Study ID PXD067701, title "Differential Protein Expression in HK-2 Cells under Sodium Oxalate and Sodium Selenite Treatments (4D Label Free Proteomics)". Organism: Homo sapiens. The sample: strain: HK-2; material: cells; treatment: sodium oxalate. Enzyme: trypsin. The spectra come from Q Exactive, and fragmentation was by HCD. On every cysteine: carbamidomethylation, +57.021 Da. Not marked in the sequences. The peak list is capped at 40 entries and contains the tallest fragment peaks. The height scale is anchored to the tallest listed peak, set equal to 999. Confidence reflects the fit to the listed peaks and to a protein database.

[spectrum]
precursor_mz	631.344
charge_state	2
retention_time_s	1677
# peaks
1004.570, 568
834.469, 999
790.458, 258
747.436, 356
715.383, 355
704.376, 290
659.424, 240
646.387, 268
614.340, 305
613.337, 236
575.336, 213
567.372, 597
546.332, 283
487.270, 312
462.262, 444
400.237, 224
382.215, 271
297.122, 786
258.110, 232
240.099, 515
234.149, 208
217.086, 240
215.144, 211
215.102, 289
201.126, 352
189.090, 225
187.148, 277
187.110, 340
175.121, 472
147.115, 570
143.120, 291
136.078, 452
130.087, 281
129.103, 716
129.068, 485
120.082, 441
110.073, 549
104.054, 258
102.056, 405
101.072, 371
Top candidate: EQGLSTALSVEK - very high, 99%
PTMs: none; Theoretical neutral mass: 1260.6561 Da; Share of listed intensity explained: 43%; Bonds covered: 6 of 11; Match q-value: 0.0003; Protein match: Splicing factor 45 (RBM17, Q96I25); Organism: Homo sapiens; Observed mass: 1260.673 Da; Order taken from the database: E1-Q2, G3-L4, A7-L8, S9-E11
Assigned peaks: y8 (834.469) | b3-H2O (297.122) | y1-H2O (129.103) | y1 (147.115) | y10 (1004.570) | b2-H2O (240.099) | y4 (462.262) | a1 (102.056) | imm(Q) (101.072) | y7 (747.436) | y1-NH3 (130.087) | y6 (646.387) | b2 (258.110)